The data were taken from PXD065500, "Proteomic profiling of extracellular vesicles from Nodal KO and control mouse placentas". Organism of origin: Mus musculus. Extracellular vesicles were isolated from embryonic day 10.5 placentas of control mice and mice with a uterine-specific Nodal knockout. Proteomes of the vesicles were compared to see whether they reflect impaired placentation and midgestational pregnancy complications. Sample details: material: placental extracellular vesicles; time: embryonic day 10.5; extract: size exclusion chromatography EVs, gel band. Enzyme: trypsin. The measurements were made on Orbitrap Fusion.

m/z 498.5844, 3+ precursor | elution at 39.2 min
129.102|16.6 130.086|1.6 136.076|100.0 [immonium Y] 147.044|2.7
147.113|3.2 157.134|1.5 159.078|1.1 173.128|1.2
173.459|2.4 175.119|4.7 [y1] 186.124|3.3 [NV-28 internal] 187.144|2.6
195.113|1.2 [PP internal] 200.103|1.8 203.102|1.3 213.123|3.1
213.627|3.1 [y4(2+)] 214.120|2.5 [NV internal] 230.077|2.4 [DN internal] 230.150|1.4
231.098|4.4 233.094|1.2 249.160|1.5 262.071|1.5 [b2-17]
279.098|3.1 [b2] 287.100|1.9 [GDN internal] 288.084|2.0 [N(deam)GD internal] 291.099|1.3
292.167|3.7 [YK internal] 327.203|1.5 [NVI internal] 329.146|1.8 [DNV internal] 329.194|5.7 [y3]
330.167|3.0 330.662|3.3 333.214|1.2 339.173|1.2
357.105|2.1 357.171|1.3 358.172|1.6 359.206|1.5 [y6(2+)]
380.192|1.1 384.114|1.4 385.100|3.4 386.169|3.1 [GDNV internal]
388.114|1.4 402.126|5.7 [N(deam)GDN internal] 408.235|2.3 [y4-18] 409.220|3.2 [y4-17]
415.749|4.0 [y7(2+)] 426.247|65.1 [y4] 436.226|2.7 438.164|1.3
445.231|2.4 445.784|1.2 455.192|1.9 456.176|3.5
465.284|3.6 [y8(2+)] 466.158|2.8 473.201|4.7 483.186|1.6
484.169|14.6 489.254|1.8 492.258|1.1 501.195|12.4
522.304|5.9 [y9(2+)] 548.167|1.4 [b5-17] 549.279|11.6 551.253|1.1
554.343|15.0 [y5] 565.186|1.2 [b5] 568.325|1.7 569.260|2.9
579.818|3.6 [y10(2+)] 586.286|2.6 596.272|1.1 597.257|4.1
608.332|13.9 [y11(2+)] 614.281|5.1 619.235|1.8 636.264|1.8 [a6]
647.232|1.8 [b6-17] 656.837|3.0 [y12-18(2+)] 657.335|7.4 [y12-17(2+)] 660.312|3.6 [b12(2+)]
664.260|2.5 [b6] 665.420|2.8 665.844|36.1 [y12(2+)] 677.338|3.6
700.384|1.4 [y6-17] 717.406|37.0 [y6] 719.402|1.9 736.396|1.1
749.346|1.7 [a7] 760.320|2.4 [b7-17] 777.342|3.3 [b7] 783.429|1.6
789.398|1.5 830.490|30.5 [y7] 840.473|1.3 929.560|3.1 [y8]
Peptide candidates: {"YN(deam)GDNVIYKPPGR": "35%", "other": "65%"}
Measured neutral mass: 1492.731 Da